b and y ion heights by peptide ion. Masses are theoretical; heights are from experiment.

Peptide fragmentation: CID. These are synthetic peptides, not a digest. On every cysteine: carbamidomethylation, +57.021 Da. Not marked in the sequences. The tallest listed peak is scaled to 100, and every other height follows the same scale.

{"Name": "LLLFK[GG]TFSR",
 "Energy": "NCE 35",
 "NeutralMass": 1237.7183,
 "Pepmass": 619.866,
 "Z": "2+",
 "peaks": [[175.1190, 4, "y1"], [227.1754, 18, "b2"], [255.6372, 2, "y4++"], [262.1510, 10, "y2"], [340.2595, 14, "b3"], [365.2365, 10, "b5++"], [376.7061, 2, "y5++"], [409.2194, 14, "y3"], [415.7604, 4, "b6++"], [450.2403, 15, "y6++"], [487.3279, 11, "b4"], [489.2946, 14, "b7++"], [506.7823, 100, "y7++"], [510.2671, 34, "y4"], [532.8106, 11, "b8++"], [563.3244, 42, "y8++"], [729.4658, 19, "b5"], [752.4050, 27, "y5"], [830.5134, 8, "b6"], [899.4734, 32, "y6"], [977.5818, 7, "b7"], [1012.5574, 30, "y7"], [1064.6139, 10, "b8"], [1125.6415, 5, "y8"]]}

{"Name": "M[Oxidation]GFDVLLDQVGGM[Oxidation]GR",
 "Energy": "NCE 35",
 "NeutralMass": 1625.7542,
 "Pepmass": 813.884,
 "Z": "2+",
 "peaks": [[352.1326, 9, "b3"], [379.1758, 3, "y3"], [436.1973, 19, "y4"], [467.1595, 19, "b4"], [493.2188, 78, "y5"], [566.2279, 25, "b5"], [592.2872, 38, "y6"], [679.3120, 34, "b6"], [711.8559, 3, "y13++"], [720.3458, 41, "y7"], [792.3961, 44, "b7"], [835.3727, 100, "y8"], [907.4230, 28, "b8"], [948.4567, 97, "y9"], [1035.4816, 19, "b9"], [1061.5408, 100, "y10"], [1134.5499, 53, "b10"], [1160.6093, 22, "y11"], [1191.5714, 22, "b11"], [1248.5929, 3, "b12"], [1275.6361, 22, "y12"], [1395.6283, 12, "b13"]]}

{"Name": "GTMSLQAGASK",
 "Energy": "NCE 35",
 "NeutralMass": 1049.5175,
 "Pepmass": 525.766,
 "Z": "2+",
 "peaks": [[159.0764, 6, "b2"], [234.1448, 26, "y2"], [290.1169, 6, "b3"], [305.1819, 15, "y3"], [362.2034, 38, "y4"], [377.1489, 18, "b4"], [433.2405, 56, "y5"], [446.7315, 100, "y9++"], [490.2330, 35, "b5"], [497.2553, 3, "y10++"], [561.2991, 91, "y6"], [618.2916, 21, "b6"], [674.3832, 50, "y7"], [689.3287, 21, "b7"], [746.3502, 12, "b8"], [761.4152, 79, "y8"], [817.3873, 24, "b9"], [892.4557, 35, "y9"], [904.4193, 9, "b10"]]}

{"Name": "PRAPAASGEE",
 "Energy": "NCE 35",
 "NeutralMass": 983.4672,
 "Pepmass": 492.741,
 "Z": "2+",
 "peaks": [[148.0604, 11, "y1"], [254.1611, 12, "b2"], [277.1030, 5, "y2"], [325.1983, 8, "b3"], [326.1823, 2, "b7++"], [334.1245, 10, "y3"], [354.6930, 9, "b8++"], [419.2143, 100, "b9++"], [421.1565, 22, "y4"], [422.2510, 4, "b4"], [493.2881, 2, "b5"], [564.3253, 49, "b6"], [651.3573, 33, "b7"], [660.2835, 7, "y7"], [708.3787, 25, "b8"], [731.3206, 9, "y8"], [837.4213, 43, "b9"]]}